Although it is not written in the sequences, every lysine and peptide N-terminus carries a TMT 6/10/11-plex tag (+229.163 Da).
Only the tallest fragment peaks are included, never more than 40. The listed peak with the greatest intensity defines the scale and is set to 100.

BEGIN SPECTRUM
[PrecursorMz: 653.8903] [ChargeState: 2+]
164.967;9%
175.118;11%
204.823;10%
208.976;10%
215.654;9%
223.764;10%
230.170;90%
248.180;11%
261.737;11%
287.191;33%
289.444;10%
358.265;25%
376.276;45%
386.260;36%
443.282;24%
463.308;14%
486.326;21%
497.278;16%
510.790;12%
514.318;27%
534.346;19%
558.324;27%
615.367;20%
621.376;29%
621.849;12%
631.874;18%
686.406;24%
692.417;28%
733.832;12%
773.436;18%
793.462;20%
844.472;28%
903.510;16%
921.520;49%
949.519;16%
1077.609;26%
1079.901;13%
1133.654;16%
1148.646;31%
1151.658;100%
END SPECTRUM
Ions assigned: y1 +K 376.276; y2 +S 463.308; y3 +A 534.346; y4 +S 621.376; y5 +A 692.417; y6 +T 793.462; y8 +GA 921.520; b1 +G 287.191; b2 +V 386.260; b3 +G 443.282; b4 +A 514.318; b5 +T 615.367; b6 +A 686.406; b7 +S 773.436; b8 +A 844.472; y8-H2O 903.510; a2 358.265; a4 486.326; tag ion 230.170
First choice: GVGATASASK
Assignment confidence: confident
PTMs: only the fixed ones; Chemical formula: C50[13C]8H101N13[15N]2O18; Precursor error: +0.2 ppm; Intensity explained: 59%; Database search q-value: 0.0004

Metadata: In terms of species, the sample is from Canis lupus familiaris. Sample details: strain: MDCK-II. Enzyme: trypsin. Measurements were performed with Orbitrap Fusion Lumos as the instrument.